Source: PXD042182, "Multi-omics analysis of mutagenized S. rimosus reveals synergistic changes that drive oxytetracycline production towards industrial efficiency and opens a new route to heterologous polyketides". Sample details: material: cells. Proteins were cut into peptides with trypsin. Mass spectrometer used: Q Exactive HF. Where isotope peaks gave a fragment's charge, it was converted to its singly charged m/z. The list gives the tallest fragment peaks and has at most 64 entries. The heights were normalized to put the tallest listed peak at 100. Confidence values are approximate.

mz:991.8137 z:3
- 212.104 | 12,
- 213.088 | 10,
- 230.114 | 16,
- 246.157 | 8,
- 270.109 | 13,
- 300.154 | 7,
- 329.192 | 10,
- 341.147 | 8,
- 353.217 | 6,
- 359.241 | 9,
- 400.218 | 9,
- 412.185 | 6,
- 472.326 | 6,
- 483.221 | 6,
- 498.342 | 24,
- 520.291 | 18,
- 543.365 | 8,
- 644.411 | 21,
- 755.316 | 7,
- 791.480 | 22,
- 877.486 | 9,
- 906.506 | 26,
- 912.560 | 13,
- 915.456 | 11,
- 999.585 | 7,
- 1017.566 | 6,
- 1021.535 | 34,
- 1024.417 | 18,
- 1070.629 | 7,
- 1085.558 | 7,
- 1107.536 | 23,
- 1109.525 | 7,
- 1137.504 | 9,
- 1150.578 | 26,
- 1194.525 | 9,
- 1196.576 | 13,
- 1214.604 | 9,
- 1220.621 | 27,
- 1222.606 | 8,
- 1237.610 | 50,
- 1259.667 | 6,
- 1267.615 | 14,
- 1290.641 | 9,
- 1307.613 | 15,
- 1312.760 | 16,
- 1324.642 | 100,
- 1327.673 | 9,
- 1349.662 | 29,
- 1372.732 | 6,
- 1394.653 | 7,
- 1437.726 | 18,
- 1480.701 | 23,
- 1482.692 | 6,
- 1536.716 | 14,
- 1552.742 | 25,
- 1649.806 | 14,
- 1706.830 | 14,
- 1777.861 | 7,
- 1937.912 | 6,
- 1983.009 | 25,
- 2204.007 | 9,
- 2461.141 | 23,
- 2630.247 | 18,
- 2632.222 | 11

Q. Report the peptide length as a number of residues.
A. The peptide has 29 residues.

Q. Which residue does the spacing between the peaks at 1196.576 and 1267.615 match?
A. The difference is 71.039, which corresponds to alanine (A), residue mass 71.037.

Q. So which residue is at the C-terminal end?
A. Residue: arginine (R).

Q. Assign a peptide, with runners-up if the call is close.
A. AASLGIGSLHEC[Carbamidomethyl]AGPDISSEDDFTALLAR
Estimated confidence: 0.99

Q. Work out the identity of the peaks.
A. {"b3-H2O": 212.10, "internal PD": 213.09, "b3": 230.11, "y2": 246.16, "internal GPD": 270.11, "internal AGPD": 341.15, "y3": 359.24, "b5": 400.22, "y4": 472.33, "y5": 543.37, "y6": 644.41, "y7": 791.48, "y8": 906.51, "y9": 1021.54, "y10": 1150.58, "b12": 1196.58, "y11": 1237.61, "b13": 1267.62, "y12-NH3": 1307.61, "b14": 1324.64, "y13": 1437.73, "b16": 1536.72, "y14": 1552.74, "b17": 1649.81, "y16": 1706.83, "y17": 1777.86, "y18": 1937.91, "y20": 2204.01, "y23": 2461.14}

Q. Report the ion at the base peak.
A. m/z 1324.642 = b14; the first 14 residues (AASLGIGSLHECAG), charge 1+.

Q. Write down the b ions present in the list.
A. b3, b5, b12, b13, b14, b16 and b17.

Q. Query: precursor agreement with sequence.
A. The theoretical value, m/z 991.8135, yields a relative error of +0.2 ppm.